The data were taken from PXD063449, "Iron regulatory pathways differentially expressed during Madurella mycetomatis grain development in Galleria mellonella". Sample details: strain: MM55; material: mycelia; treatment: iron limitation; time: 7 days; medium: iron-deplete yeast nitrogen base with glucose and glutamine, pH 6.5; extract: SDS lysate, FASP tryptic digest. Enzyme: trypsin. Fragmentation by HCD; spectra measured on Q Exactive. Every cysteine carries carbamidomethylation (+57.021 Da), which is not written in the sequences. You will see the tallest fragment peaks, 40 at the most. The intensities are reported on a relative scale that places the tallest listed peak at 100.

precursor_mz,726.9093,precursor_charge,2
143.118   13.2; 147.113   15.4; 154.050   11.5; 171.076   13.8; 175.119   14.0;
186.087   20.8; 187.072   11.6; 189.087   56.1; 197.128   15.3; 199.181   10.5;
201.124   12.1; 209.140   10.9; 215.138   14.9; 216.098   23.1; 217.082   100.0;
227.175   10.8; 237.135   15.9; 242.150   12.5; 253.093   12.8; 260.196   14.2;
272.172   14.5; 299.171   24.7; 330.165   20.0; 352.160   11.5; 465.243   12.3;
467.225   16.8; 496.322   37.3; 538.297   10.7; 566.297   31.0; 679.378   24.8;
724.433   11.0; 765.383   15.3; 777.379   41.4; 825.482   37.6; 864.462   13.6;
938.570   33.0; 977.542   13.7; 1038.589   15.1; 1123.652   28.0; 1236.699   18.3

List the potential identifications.
SEIGQLTLDHVLK
Estimated confidence: almost certain, 99%
Lower-ranked matches: none found

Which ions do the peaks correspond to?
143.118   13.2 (?); 147.113   15.4 (y_1); 154.050   11.5 (?); 171.076   13.8 (?); 175.119   14.0 (?);
186.087   20.8 (int. GQ); 187.072   11.6 (?); 189.087   56.1 (a_2); 197.128   15.3 (int. LT-H2O); 199.181   10.5 (?);
201.124   12.1 (?); 209.140   10.9 (int. HV-CO); 215.138   14.9 (int. LT); 216.098   23.1 (?); 217.082   100.0 (b_2);
227.175   10.8 (?); 237.135   15.9 (int. HV); 242.150   12.5 (int. QL); 253.093   12.8 (int. DH); 260.196   14.2 (y_2);
272.172   14.5 (?); 299.171   24.7 (int. IGQ); 330.165   20.0 (b_3); 352.160   11.5 (int. DHV); 465.243   12.3 (int. LDHV);
467.225   16.8 (int. TLDH); 496.322   37.3 (y_4); 538.297   10.7 (?); 566.297   31.0 (?); 679.378   24.8 (?);
724.433   11.0 (y_6); 765.383   15.3 (?); 777.379   41.4 (?); 825.482   37.6 (y_7); 864.462   13.6 (?);
938.570   33.0 (y_8); 977.542   13.7 (?); 1038.589   15.1 (?); 1123.652   28.0 (y_10); 1236.699   18.3 (?)

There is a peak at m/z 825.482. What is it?
Ion: y_7. m/z: 825.482. Corresponds to the last 7 residues (TLDHVLK), charge 1+.